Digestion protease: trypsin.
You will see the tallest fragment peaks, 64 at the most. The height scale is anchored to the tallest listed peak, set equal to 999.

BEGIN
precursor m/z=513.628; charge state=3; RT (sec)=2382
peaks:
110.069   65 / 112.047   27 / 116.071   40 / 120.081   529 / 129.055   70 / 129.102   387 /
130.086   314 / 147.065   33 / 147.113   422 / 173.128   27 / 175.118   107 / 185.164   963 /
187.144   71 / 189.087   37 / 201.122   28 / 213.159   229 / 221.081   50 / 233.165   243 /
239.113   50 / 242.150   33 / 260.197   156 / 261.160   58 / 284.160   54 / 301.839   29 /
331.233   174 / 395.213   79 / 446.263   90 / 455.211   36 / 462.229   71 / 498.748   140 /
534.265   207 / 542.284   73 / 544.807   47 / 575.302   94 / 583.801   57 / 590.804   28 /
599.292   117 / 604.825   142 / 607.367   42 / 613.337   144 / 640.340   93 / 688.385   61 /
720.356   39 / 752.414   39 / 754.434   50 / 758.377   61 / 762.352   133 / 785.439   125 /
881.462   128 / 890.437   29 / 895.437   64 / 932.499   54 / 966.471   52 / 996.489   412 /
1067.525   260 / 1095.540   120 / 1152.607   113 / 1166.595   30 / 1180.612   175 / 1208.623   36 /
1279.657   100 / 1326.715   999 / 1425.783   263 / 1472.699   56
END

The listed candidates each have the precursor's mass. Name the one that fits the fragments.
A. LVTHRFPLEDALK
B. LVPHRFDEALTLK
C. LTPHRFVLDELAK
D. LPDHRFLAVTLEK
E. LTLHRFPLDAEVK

Choose A, LVTHRFPLEDALK.

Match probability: 0.99
Annotated peaks:
110.069: Imm-H
120.081: Imm-F
129.102: y1-H2O
130.086: y1-NH3
147.113: y1
173.128: internal VT-CO
185.164: a2
201.122: internal VT
213.159: b2
239.113: internal TH
260.197: y2
331.233: y3
395.213: internal THR
446.263: y4
455.211: internal PLED
542.284: internal THRF
544.807: y9++
575.302: y5
604.825: b10++
607.367: b5
613.337: y10++
640.340: b11++
688.385: y6
754.434: b6
785.439: y7
932.499: y8
1326.715: y11
1425.783: y12